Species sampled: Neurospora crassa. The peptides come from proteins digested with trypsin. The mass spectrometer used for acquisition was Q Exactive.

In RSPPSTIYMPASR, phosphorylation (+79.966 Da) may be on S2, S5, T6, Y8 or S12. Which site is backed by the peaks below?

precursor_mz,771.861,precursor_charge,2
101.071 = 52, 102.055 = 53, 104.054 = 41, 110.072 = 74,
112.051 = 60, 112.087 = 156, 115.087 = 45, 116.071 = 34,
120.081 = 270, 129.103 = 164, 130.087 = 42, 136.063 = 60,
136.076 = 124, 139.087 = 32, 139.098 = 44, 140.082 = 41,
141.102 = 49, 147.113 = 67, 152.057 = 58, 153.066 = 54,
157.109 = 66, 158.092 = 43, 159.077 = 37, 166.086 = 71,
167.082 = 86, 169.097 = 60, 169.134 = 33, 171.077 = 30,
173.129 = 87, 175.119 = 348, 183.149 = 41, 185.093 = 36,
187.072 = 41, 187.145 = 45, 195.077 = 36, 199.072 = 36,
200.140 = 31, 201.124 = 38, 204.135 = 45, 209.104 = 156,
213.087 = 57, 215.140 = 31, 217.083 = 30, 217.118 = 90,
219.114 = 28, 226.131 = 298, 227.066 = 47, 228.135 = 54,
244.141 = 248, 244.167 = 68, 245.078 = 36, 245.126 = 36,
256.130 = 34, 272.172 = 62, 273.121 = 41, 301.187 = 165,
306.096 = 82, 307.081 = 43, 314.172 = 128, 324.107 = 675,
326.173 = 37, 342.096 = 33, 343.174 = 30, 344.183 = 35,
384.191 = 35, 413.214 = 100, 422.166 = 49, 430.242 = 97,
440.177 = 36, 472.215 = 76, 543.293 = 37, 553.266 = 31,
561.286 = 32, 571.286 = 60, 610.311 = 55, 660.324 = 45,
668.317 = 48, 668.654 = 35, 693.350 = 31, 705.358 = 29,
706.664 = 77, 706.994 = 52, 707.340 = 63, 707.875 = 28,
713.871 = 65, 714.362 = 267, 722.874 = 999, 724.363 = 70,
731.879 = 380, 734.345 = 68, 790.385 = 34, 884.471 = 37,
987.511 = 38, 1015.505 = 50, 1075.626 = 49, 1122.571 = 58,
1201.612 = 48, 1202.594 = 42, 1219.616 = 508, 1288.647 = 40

It is on S2, making the peptide RS[Phospho]PPSTIYMPASR. A fit to b2+ at 324.107, y10+ at 1122.571 and y11+ at 1219.616 is obtained with S2 and not with S5. S2 fits b2+ at 324.107, y10+ at 1122.571 and y11+ at 1219.616; the alternative, T6, fails to. A modification at S2 accounts for b2+ at 324.107, y10+ at 1122.571 and y11+ at 1219.616, whereas one at Y8 does not.

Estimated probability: 99%
Marked peaks: 104.054 [imm. M], 112.087 [imm. R-NH3], 136.076 [imm. Y], 141.102 [int(PA-CO)], 157.109 [y1-H2O+], 158.092 [y1-NH3+], 159.077 [int(AS)], 167.082 [int(PS-H2O)], 169.097 [int(PA)], 175.119 [y1+], 185.093 [int(PS)], 187.145 [int(TI-CO)], 215.140 [int(TI)], 226.131 [b2-H3PO4+], 244.141 [y2-H2O+], 245.126 [y2-NH3+], 256.130 [int(PAS)], 306.096 [b2-H2O+], 307.081 [b2-NH3+], 324.107 [b2+], 413.214 [y4-NH3+], 430.242 [y4+], 553.266 [y10-NH3++], 561.286 [y5+], 610.311 [y11++], 722.874 [precursor-H3PO4++], 884.471 [b8-H3PO4+], 1015.505 [b9-H3PO4+], 1122.571 [y10+], 1201.612 [y11-H2O+], 1202.594 [y11-NH3+], 1219.616 [y11+], 1288.647 [y12-H3PO4+]